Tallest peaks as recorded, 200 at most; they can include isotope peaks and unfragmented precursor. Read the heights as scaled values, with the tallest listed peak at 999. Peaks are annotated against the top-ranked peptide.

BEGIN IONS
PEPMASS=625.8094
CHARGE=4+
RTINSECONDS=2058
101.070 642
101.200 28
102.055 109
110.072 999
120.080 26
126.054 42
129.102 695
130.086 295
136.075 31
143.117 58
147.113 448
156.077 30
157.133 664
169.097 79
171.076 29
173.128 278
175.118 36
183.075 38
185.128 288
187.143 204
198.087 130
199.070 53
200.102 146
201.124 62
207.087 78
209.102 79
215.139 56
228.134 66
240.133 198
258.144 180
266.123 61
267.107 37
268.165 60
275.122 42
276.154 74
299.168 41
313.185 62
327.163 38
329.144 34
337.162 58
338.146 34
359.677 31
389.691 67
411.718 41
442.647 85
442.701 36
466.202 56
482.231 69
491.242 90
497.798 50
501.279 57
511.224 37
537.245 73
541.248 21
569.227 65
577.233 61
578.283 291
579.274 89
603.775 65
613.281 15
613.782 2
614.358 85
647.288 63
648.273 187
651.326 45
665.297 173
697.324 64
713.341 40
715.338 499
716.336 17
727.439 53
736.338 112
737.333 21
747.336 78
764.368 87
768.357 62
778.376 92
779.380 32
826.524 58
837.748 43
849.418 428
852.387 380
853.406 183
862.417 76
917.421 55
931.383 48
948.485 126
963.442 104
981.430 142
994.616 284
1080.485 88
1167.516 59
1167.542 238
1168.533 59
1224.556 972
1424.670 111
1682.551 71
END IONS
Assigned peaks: 101.070 -> imm Q, 102.055 -> imm E, 110.072 -> imm H, 129.102 -> y1-18, 130.086 -> y1-17, 147.113 -> y1, 157.133 -> a2, 173.128 -> int(SL-28), 185.128 -> b2, 200.102 -> int(AQ), 201.124 -> int(SL), 209.102 -> y4-17^2, 228.134 -> int(VQ), 258.144 -> y2-18, 266.123 -> int(HQ), 267.107 -> int(EH), 275.122 -> int(HH), 276.154 -> y2, 299.168 -> int(QAV), 313.185 -> b3, 329.144 -> int(AQE), 337.162 -> int(AHQ), 338.146 -> int(EAH), 389.691 -> b7^2, 466.202 -> int(QEAH), 491.242 -> y5, 578.283 -> y6, 603.775 -> y12-18^2, 697.324 -> y7-18, 715.338 -> y7, 716.336 -> y7+i, 768.357 -> y15-17^2, 778.376 -> b7, 779.380 -> b7+i, 849.418 -> b8, 852.387 -> y8, 853.406 -> y17-17^2, 917.421 -> y18-17^2, 948.485 -> b9, 963.442 -> y9-18, 981.430 -> y9, 1080.485 -> y10, 1167.542 -> y11, 1224.556 -> y12, 1424.670 -> y14
ID: LAQEAHQAVQSLGSVEHHSGSAEK (0.99)
Modifications: none
Error: -0.7 ppm
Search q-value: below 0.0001
Protein match: Peptidase M16C associated domain-containing protein (HMPREF9195_02076, A0AA87TE74)

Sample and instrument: The protease here was trypsin. Acquisition was done on Q Exactive.